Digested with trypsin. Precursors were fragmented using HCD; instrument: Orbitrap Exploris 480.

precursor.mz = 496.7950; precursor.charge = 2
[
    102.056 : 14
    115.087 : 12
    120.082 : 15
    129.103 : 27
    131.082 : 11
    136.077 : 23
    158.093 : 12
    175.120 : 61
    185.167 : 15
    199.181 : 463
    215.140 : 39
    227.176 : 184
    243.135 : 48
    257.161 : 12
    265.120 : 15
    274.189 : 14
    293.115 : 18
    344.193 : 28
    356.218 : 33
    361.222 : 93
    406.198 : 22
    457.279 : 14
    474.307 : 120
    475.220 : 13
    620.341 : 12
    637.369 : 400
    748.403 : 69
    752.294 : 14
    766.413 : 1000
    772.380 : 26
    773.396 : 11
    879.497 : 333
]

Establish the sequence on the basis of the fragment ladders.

The neutral mass is 991.575 Da for the 2+ precursor at m/z 496.7950.

In the y series, reading runs from the C-terminus and begins at water plus a proton (19.018):
y1 175.120: +156.102 = R
y2 274.189: +99.069 = V
y3 361.222: +87.033 = S
y4 474.307: +113.085 = L/I
y5 637.369: +163.062 = Y
y6 766.413: +129.044 = E
y7 879.497: +113.084 = L/I
The last y ion falls 113.09 short of MH+, which corresponds to L/I

Take a proton (1.007) as the start and read the b series from the N-terminus:
b2 227.176: +226.169 = a mass that would fit L/I + L/I
b3 356.218: +129.042 = E

The peptide ILEYLSVR is the match, with a theoretical mass of 991.570 Da. Note that the steps do not separate L from I.

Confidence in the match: near certain, 99%
Peak identities: immonium E (102.056), immonium Y (136.077), y(1)-NH3+ (158.093), y(1)+ (175.120), a(2)+ (199.181), internal LE-CO (215.140), b(2)+ (227.176), internal LE (243.135), y(2)-NH3+ (257.161), internal EY-CO (265.120), y(2)+ (274.189), internal EY (293.115), y(3)-NH3+ (344.193), b(3)+ (356.218), y(3)+ (361.222), internal LEY (406.198), y(4)-NH3+ (457.279), y(4)+ (474.307), y(5)-NH3+ (620.341), y(5)+ (637.369), y(6)-H2O+ (748.403), y(6)+ (766.413), y(7)+ (879.497)